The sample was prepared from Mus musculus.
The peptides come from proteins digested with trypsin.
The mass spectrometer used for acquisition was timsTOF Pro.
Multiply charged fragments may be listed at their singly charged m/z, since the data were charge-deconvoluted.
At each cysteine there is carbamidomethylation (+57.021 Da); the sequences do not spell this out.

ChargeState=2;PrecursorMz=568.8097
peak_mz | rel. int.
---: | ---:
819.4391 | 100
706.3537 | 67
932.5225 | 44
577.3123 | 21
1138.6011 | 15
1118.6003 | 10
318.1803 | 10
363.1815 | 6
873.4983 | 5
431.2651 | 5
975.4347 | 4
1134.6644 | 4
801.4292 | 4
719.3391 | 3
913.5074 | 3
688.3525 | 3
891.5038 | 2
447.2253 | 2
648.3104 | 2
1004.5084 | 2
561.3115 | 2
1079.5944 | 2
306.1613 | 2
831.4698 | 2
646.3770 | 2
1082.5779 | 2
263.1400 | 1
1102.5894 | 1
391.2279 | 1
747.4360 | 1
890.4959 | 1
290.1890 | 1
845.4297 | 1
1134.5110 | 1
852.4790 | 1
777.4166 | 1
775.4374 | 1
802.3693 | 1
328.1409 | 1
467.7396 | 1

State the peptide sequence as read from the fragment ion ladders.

Given a precursor m/z of 568.8097 and a charge of 2+, the neutral mass equals 1135.605 Da.

y ions, from the C-terminus, starting at water plus a proton (19.018):
y2 306.1613: +287.1435 = maybe M + R, or T + W; order not shown
y3 363.1815: +57.0202 = G
y? 577.3123: +214.1308 = maybe L/I + T; order not shown
y? 706.3537: +129.0414 = E
y? 819.4391: +113.0854 = L/I
y? 932.5225: +113.0834 = L/I
y? 1079.5944: +147.0719 = F
From the final y ion to the full peptide (MH+): 57.02 = G

Reading from the N-terminal end, the b series starts at a proton (1.007):
b? 318.1803: +317.1730 = a stretch that the mass alone does not identify
b? 431.2651: +113.0848 = L/I
b? 831.4698: +400.2047 = a stretch that the mass alone does not identify
Difference between MH+ less water and the last b ion: 287.13 = maybe M + R, or T + W; order not shown

The steps fix GFLLE[214.1308 Da]G[287.1435 Da], where a mass stands for residues that they leave open. I and L are not distinguished.

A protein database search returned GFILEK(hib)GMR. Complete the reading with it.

The gap of 214.1308 is K(hib), calculated 214.132.
The gap of 287.1435 is MR, calculated 287.142.
Calculated mass 1135.606 Da; observed 1135.605 Da.

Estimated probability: 0.90
Assigned peaks: y2 306.1613 | y3 363.1815 | y4 577.3123 | y5 706.3537 | y6 819.4391 | y7 932.5225 | y8 1079.5944 | b3 318.1803 | b4 431.2651 | b7 831.4698 | y5-H2O 688.3525 | y6-H2O 801.4292 | a3 290.1890